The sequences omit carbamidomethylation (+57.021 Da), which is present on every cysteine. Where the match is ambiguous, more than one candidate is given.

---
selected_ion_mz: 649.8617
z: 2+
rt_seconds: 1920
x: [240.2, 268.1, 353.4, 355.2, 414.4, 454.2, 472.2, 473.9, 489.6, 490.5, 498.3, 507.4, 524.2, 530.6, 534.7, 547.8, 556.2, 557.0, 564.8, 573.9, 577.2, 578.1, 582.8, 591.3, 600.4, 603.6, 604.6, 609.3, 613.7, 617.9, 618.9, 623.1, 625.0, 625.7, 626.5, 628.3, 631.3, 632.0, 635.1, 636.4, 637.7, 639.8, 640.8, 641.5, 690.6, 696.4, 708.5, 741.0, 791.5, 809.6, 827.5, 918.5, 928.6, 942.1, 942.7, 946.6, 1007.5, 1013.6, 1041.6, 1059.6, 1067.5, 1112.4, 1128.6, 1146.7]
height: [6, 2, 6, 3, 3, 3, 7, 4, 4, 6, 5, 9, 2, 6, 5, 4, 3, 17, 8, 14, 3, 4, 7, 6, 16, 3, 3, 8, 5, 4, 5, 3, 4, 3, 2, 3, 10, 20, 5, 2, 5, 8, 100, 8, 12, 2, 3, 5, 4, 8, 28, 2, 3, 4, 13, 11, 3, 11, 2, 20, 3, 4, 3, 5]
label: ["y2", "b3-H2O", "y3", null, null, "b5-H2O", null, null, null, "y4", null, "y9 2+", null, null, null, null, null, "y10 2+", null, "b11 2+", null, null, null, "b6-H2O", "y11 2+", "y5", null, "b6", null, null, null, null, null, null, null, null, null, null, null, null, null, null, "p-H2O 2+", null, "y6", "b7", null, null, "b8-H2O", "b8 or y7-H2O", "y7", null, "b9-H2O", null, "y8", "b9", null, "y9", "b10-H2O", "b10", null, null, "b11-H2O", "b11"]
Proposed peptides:
1. VSVADHSLHLSK[+6.0201] | 99%
Modified residues: a heavy SILAC label on K12
Formula: C50[13C]6H93N17O18
Calculated monoisotopic mass: 1297.7086 Da
Share of listed intensity explained: 64%
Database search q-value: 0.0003
Neutral mass: 1297.709 Da
Order not shown by the fragments: none

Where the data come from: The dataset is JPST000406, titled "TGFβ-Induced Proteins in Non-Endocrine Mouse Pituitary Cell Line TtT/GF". The specimen is from Mus musculus. Enzymatic digestion was performed using trypsin. What were the spectra measured on? LTQ Orbitrap. Fragment masses are of low resolution, good to about 0.5 m/z.